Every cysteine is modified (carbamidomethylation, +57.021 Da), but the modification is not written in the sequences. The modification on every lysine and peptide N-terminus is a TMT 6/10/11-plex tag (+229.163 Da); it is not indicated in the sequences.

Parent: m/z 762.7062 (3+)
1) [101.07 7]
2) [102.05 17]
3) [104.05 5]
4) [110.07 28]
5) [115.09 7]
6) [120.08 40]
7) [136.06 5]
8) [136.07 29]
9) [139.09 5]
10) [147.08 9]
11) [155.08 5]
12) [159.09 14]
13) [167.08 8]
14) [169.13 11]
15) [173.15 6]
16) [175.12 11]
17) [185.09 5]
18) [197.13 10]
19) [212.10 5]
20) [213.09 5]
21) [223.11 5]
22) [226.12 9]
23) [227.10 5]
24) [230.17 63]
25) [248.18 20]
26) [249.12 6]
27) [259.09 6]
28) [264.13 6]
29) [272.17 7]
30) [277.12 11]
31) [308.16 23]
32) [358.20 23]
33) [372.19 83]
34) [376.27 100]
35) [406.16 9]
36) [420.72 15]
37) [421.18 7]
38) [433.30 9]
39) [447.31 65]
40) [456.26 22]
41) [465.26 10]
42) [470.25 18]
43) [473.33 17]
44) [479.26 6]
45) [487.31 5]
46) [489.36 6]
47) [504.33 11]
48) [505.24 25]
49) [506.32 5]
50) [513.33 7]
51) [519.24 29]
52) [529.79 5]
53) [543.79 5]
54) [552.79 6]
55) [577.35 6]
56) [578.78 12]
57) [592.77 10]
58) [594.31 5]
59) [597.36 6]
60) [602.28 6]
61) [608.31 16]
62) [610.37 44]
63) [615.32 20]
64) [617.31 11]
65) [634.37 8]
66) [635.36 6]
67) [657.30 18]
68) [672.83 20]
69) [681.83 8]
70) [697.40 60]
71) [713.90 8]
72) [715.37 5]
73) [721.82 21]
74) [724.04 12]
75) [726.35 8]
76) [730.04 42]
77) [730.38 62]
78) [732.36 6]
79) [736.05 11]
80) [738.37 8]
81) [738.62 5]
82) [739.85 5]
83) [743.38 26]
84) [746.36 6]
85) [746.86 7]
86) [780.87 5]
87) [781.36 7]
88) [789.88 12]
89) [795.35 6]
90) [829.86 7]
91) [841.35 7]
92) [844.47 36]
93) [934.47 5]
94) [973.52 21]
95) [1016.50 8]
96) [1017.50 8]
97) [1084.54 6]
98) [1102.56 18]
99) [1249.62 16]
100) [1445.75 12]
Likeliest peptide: RCS[Phospho]QPVFEEFSYAK (confidence 99%)
Mods: phosphorylation on S3
Elemental formula: C94[13C]8H155N22[15N]2O31PS
Calculated monoisotopic mass: 2285.0958 Da
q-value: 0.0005
Residues the ladder does not order: R1-Q4, P5-V6
Ions assigned:
101.07: immonium Q
102.05: immonium E
120.08: immonium F
136.07: immonium Y
169.13: int PV-CO
197.13: int PV
226.12: int QP
230.17: intact tag
249.12: int FE-CO
259.09: int EE
277.12: int FE
308.16: b3-H3PO4++
372.19: b4-H3PO4++
376.27: y1+
406.16: int FEE
420.72: b5-H3PO4++
421.18: b4++
447.31: y2+
470.25: b6-H3PO4++
519.24: b6++
543.79: b7-H3PO4++
592.77: b7++
602.28: int PVFEE
608.31: b8-H3PO4++
610.37: y3+
615.32: b3-H3PO4+
657.30: b8++
672.83: b9-H3PO4++
697.40: y4+
721.82: b9++
730.04: precursor-H3PO4+++
730.38: precursor-H3PO4+++ 13C
743.38: b4-H3PO4+
746.36: b10-H3PO4++
746.86: b10-H3PO4++ 13C
789.88: b11-H3PO4++
795.35: b10++
829.86: b11-H2O++
841.35: b4+
844.47: y5+
973.52: y6+
1084.54: y7-H2O+
1102.56: y7+
1249.62: y8+
1445.75: y10+

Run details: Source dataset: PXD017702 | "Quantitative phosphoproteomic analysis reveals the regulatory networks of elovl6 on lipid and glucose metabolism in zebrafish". Biological source: Danio rerio. Sample conditions: material: liver; extract: IMAC phosphopeptide enrichment; tmt mix: wild type and elovl6 knockout livers. The protease here was trypsin. The instrument was Q Exactive Plus, and the fragmentation method was HCD.